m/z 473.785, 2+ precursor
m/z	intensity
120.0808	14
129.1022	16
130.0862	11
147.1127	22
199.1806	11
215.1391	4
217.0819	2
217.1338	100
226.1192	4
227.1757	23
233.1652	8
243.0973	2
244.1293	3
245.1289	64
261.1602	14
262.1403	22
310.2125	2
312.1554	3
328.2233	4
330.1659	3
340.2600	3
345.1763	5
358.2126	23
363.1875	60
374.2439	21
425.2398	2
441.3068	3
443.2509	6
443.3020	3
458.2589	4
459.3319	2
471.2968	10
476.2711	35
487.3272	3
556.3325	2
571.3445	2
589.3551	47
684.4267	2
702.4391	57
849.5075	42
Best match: PFILITDK
Assignment confidence: very strong
Mods: none | Theoretical neutral mass: 945.5535 Da | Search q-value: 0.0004 | From protein: Chaperonin GroEL (groL, A0A857DKG4) | Observed mass: 945.555 Da | Peptide ends: one end was not made by the enzyme | Residues the ladder does not order: none
Peak assignments: 120.08 is immonium F | 129.10 is y1-H2O+ | 130.09 is y1-NH3+ | 147.11 is y1+ | 199.18 is int(IL-CO) | 215.14 is int(IT) | 217.08 is int(TD) | 217.13 is a2+ | 227.18 is int(IL) | 233.17 is int(FI-CO) | 244.13 is y2-H2O+ | 245.13 is b2+ | 261.16 is int(FI) | 262.14 is y2+ | 310.21 is int(LIT-H2O) | 312.16 is int(ITD-H2O) | 328.22 is int(LIT) | 330.17 is int(ITD) | 340.26 is int(ILI) | 345.18 is y3-H2O+ | 358.21 is b3+ | 363.19 is y3+ | 374.24 is int(FIL) | 441.31 is int(ILIT) | 443.25 is int(LITD) | 443.30 is a4+ | 458.26 is y4-H2O+ | 471.30 is b4+ | 476.27 is y4+ | 487.33 is int(FILI) | 571.34 is y5-H2O+ | 589.36 is y5+ | 684.43 is y6-H2O+ | 702.44 is y6+ | 849.51 is y7+

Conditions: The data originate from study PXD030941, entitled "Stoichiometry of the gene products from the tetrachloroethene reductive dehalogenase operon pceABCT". Taxonomy: Dehalobacter restrictus. The proteins underwent trypsin digestion. Run on Orbitrap Exploris 480, fragmented with HCD.